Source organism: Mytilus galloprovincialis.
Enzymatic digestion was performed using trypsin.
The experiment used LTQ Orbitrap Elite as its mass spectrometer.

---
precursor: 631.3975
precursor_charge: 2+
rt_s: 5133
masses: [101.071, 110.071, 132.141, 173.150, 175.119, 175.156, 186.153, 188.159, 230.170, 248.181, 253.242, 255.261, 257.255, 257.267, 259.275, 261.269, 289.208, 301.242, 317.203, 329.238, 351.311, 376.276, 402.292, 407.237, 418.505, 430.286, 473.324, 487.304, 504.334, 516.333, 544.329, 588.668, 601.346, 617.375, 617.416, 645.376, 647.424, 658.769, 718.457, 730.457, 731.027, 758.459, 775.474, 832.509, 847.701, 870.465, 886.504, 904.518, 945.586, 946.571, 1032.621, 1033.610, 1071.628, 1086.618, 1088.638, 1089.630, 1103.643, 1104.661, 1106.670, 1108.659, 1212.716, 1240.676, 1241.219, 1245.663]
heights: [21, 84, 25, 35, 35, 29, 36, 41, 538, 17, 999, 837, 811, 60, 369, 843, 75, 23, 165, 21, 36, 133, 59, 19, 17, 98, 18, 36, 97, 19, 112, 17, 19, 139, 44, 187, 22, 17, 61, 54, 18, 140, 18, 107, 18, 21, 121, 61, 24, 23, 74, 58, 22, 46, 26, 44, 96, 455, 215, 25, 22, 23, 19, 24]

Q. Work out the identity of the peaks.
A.
376.276,y1
504.334,y2
617.416,y3
832.509,y5
945.586,y6
317.203,b1
430.286,b2
544.329,b3
645.376,b4
758.459,b5
487.304,y2-NH3
289.208,a1
402.292,a2
516.333,a3
101.071,immonium Q
230.170,cleaved tag

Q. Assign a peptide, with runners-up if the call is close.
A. [TMT6plex]-SLNTLQK[TMT6plex] 0.99

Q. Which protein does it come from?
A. GRIP domain-containing protein (MGAL_10B011774, A0A8B6BEW0), residues 672 to 678; number of other genes with the same peptide: 1.

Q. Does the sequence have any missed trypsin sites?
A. The peptide contains none.